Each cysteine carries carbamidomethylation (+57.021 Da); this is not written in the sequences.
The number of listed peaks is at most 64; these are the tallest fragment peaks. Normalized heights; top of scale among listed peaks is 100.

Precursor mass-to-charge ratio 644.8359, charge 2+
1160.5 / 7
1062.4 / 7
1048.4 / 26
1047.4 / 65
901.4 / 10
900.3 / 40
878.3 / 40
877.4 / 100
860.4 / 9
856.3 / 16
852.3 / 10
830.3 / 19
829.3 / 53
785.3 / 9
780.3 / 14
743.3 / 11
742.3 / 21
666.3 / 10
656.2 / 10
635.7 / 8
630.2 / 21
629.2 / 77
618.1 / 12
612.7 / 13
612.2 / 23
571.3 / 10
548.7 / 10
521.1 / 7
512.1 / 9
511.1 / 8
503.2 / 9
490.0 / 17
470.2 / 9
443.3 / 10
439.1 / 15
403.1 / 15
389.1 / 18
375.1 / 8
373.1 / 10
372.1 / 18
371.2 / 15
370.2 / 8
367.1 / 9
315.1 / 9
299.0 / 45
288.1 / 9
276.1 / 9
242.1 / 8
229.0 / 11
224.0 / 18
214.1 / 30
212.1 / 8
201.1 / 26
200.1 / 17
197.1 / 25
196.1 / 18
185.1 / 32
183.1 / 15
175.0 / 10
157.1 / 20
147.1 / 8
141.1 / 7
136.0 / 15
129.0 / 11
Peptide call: QLFASLPENNR (99%)
Mods: none; Taxon: Trichodesmium erythraeum; Observed mass: 1287.657 Da; Order not shown by the fragments: P7-E8
Assigned peaks:
175.0: y1
403.1: y3
629.2: y5
315.1: y5++
742.3: y6
829.3: y7
900.3: y8
1047.4: y9
1160.5: y10
242.1: b2
389.1: b3
157.1: y1-H2O
612.2: y5-NH3
224.0: b2-H2O
371.2: b3-H2O
372.1: b3-NH3
214.1: a2
635.7: prec-H2O++
630.2: y5 isotope
743.3: y6 isotope
830.3: y7 isotope
901.4: y8 isotope
1048.4: y9 isotope

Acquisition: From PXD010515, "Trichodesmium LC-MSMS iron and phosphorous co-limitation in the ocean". Sample origin: Trichodesmium erythraeum IMS101. Sample details: strain: IMS101. Protease for the digest: trypsin. Data were collected on Orbitrap Fusion. Expect fragment mass errors of up to 0.5 m/z.